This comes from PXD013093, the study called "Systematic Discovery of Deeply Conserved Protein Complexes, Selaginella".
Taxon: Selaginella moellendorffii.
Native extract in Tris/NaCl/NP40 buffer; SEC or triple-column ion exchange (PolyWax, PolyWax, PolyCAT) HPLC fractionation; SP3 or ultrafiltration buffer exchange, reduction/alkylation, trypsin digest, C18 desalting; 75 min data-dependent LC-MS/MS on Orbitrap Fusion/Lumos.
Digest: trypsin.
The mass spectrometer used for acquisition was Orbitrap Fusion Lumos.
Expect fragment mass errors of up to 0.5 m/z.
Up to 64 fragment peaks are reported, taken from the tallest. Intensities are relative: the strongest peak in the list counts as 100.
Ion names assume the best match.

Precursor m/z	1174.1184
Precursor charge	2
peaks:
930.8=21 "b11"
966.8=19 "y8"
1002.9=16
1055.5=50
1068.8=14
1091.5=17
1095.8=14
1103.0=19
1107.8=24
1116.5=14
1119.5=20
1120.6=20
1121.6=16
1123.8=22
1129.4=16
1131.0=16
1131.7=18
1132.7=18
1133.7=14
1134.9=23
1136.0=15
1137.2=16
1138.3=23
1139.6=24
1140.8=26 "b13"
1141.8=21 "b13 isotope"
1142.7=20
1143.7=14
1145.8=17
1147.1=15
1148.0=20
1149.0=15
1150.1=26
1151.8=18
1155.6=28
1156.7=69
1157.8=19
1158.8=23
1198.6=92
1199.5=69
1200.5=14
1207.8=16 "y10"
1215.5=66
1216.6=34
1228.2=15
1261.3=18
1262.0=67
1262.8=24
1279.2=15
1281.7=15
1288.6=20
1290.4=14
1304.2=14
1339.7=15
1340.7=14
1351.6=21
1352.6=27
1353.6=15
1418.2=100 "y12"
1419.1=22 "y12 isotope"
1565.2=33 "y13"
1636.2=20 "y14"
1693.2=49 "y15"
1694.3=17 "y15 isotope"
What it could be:
1. GGVDAAALGAM[Oxidation]PLLQSTVYEVLR (confidence 0.90)
Modified residues: oxidation on M11
Molecular formula: C103H171N27O33S
Calculated monoisotopic mass: 2346.2253 Da
Precursor mass error: -1.3 ppm
Explained intensity: 21%
Backbone bonds with an ion: 6 of 22
Measured neutral mass: 2346.222 Da